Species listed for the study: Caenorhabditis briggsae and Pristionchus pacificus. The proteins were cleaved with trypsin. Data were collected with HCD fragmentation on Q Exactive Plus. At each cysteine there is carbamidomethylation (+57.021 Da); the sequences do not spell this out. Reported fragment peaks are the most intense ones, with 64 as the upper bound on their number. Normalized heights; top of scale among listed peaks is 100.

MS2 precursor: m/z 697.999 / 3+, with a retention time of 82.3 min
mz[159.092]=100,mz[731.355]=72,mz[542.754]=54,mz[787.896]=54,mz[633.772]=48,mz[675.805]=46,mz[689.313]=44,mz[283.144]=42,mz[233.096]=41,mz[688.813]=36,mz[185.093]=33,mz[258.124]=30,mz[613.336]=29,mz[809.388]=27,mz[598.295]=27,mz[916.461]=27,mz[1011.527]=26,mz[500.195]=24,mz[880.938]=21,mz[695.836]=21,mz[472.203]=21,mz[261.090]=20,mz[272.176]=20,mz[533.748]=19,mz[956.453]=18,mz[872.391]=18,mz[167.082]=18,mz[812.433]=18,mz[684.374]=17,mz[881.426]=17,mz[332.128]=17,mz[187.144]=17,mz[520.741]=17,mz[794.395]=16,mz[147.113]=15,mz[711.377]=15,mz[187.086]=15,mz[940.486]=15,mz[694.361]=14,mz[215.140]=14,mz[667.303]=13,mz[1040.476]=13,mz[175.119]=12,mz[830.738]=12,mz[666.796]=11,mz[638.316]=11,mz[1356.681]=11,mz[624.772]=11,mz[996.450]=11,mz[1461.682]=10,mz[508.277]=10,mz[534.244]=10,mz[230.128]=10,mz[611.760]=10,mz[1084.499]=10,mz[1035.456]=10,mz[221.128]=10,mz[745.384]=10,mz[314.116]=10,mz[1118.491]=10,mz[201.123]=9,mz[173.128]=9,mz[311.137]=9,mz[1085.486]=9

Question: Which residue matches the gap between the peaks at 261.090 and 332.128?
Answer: It works out to 71.038, which fits alanine (A) (residue mass 71.037).

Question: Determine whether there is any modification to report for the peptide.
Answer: No, nothing to report.

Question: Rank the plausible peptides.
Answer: EMAWIADTYAQTIGHQEK
Certainty: 0.99

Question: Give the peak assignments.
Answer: 147.113 = y1; 598.295 = y5; 711.377 = y6; 812.433 = y7; 940.486 = y8; 1011.527 = y9; 638.316 = y11 2+; 695.836 = y12 2+; 1461.682 = y13; 731.355 = y13 2+; 787.896 = y14 2+; 880.938 = y15 2+; 916.461 = y16 2+; 261.090 = b2; 332.128 = b3; 694.361 = y6-NH3; 314.116 = b3-H2O; 500.195 = b4-H2O; 233.096 = a2; 187.144 = int TI-CO; 215.140 = int TI; 230.128 = int AW-CO; 258.124 = int AW; 159.092 = imm W

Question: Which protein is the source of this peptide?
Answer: Glutamate dehydrogenase (WBGene00304687, A0A8R1V652, Pristionchus pacificus), residues 213 to 230.

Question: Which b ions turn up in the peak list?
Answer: b2 and b3.

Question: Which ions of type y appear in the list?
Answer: y1, y5, y6, y7, y8, y9, y11, y12, y13, y14, y15 and y16.